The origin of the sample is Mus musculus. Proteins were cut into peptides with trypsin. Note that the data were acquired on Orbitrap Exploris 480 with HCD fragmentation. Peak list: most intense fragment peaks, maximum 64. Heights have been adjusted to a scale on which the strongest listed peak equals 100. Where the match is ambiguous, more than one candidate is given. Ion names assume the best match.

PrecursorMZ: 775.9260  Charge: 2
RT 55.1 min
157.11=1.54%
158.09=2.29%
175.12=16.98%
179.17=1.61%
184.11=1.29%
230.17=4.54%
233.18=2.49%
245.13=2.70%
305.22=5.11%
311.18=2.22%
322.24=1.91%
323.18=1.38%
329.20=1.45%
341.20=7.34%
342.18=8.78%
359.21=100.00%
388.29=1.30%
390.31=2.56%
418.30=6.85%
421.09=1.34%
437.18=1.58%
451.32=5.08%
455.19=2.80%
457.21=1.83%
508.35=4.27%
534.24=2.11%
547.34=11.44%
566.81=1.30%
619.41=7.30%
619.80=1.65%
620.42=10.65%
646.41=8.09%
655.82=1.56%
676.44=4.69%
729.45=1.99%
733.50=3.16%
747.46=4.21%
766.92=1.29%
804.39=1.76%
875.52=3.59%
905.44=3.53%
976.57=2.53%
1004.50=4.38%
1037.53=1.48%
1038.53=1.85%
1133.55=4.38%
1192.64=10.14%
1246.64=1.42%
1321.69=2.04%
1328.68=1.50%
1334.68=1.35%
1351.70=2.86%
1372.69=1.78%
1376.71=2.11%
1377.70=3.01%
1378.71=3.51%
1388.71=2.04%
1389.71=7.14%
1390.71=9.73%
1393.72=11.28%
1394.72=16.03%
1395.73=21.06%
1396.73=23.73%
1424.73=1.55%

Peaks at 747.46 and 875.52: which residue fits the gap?
Delta = 128.06; match: glutamine (Q) (residue mass 128.06).

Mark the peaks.
y(1) +R (175.12) | y(3) +PS (359.21) | y(7) (804.39) | y(8) +T (905.44) | y(9) +V (1004.50) | y(10) +E (1133.55) | b(1) +(+304.21)-L (418.30) | b(2) +E (547.34) | b(3) +V (646.41) | b(4) +T (747.46) | b(5) +Q (875.52) | b(6) +T (976.57) | b(8) +TD (1192.64) | y(1)-H2O (157.11) | y(1)-NH3 (158.09) | y(2)-NH3 (245.13) | y(3)-H2O (341.20) | y(3)-NH3 (342.18) | y(4)-NH3 (457.21) | b(4)-H2O (729.45) | a(1) (390.31) | parent-H2O++ (766.92) | whole tag (305.22)

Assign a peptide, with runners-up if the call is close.
1. (+304.21)-LEVTQTTDPSR - 99%

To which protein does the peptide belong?
Isoform 2 of Seizure 6-like protein 2 (Sez6l2, Q4V9Z5-2), residues 841 to 851 (other genes whose proteins hold it: 1).